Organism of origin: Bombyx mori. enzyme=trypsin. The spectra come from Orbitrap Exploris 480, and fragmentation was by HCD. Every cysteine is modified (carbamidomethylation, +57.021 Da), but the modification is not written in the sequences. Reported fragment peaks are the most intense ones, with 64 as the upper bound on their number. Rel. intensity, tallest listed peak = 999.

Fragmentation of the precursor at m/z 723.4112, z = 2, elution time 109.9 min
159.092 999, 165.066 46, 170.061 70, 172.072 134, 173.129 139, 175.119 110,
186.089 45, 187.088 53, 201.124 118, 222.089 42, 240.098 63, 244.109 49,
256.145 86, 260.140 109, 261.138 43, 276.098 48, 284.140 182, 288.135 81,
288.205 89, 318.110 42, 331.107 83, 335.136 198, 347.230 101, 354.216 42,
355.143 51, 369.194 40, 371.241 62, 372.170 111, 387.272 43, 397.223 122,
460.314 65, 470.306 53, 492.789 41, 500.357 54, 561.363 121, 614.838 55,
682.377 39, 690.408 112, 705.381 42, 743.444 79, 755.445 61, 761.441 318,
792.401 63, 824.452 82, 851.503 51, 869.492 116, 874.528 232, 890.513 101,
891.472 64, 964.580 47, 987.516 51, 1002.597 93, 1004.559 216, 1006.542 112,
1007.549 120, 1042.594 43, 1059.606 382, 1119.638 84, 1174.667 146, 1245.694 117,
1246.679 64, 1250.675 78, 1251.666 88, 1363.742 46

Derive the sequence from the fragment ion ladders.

The neutral mass is 1444.808 Da for the 2+ precursor at m/z 723.4112.

y ions, from the C-terminus, starting at water plus a proton (19.018):
y ion 347.230: +328.212 = a gap, not read here
y ion 460.314: +113.084 = L/I
y ion 561.363: +101.049 = T
y ion 690.408: +129.045 = E
y ion 761.441: +71.033 = A
y ion 874.528: +113.087 = L/I
y ion 1002.597: +128.069 = Q
y ion 1059.606: +57.009 = G
y ion 1245.694: +186.088 = W
How far from the last y ion to MH+? 200.12 = a gap (could be L/I + S, or T + V, in either order)

Combined: [200.12 Da]WGQLAETL[328.212 Da]. These steps give only the mass of each gap. Leu and Ile weigh the same, so both are written L.

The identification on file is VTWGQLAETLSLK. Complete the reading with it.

The gap of 200.12 is VT, calculated 200.116.
The gap of 328.212 is SLK, calculated 328.211.
Whole peptide: calculated 1444.793 Da, measured 1444.808.

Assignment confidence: strong, 90%
Fragment matches: 159.092 W immonium, 173.129 a2, 186.089 internal GQ, 201.124 b2, 244.109 internal WG, 260.140 internal TW-CO, 288.135 internal TW, 347.230 y3, 369.194 b3-H2O, 372.170 internal WGQ, 460.314 y4, 492.789 y9-H2O++, 561.363 y5, 614.838 y11-NH3++, 690.408 y6, 761.441 y7, 874.528 y8, 1002.597 y9, 1059.606 y10, 1245.694 y11